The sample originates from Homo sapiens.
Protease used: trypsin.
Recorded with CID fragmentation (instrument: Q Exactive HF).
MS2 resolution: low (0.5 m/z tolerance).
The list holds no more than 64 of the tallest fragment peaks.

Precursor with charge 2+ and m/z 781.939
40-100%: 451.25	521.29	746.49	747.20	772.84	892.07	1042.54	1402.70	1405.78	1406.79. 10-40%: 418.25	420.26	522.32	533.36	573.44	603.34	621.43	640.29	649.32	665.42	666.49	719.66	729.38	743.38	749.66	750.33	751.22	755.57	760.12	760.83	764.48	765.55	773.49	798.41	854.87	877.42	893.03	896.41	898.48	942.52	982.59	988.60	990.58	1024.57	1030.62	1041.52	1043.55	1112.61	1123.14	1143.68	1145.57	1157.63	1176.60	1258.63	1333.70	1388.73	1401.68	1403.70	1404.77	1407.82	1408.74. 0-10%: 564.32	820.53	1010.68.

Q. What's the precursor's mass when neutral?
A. That works out to 1561.863 Da: (m/z − 1.00728) × 2.

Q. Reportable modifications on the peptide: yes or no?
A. Yes, namely a TMTpro tag on the N-terminus.

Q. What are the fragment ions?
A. y5 573.44; y9 1042.54; y10 +D 1157.63; b2 +(tmtpro)-TD 521.29; b3 +Q 649.32; b5 +EV 877.42; b6 +L 990.58; b8 +GE 1176.60; b10 +LV 1388.73; y9-H2O 1024.57; a3 621.43; a4 750.33; parent-H2O 2+ 772.84; b2 M+1 522.32; y9 M+1 1043.55

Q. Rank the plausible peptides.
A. {"(tmtpro)-TDQEVLGELVR": 0.99}

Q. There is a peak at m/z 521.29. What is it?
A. The peak at m/z 521.29 comes from b2, that is, the first 2 residues (TD), charge 1+.

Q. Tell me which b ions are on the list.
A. b2, b3, b5, b6, b8 and b10.